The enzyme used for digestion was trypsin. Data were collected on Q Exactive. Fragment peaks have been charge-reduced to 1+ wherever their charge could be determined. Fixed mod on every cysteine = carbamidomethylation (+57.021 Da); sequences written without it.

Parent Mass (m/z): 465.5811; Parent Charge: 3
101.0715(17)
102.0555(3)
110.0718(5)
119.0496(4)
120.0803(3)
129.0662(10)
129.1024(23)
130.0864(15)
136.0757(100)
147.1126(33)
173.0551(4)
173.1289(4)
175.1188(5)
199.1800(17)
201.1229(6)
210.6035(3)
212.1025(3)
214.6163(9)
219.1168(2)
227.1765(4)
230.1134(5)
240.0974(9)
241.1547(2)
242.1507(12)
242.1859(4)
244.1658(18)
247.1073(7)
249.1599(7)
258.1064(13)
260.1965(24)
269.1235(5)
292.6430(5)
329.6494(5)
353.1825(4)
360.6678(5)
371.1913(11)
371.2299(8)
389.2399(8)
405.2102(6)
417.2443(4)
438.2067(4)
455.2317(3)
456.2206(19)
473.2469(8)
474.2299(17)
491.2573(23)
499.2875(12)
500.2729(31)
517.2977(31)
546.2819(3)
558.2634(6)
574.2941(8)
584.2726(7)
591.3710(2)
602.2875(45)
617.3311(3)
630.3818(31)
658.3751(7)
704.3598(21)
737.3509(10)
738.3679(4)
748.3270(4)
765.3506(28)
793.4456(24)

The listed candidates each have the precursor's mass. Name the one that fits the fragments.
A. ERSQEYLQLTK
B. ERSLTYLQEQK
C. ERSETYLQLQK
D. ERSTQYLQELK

Select D (ERSTQYLQELK).

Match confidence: 99%
Fragment annotation: 101.0715 [immonium Q], 102.0555 [a1], 129.1024 [y1-H2O], 130.0864 [y1-NH3], 136.0757 [immonium Y], 147.1126 [y1], 212.1025 [int TQ-H2O], 230.1134 [int TQ], 240.0974 [int QE-H2O], 242.1507 [int LQ], 242.1859 [y2-H2O], 258.1064 [int QE], 260.1965 [y2], 269.1235 [b2-NH3], 292.6430 [b5-H2O^2+], 353.1825 [int LQE-H2O], 371.1913 [int LQE], 371.2299 [y3-H2O], 389.2399 [y3], 405.2102 [int QYL], 456.2206 [b4-H2O], 473.2469 [int RSTQ], 474.2299 [b4], 499.2875 [y4-H2O], 500.2729 [y4-NH3], 517.2977 [y4], 574.2941 [a5], 584.2726 [b5-H2O], 602.2875 [b5], 630.3818 [y5], 748.3270 [b6-NH3], 765.3506 [b6], 793.4456 [y6]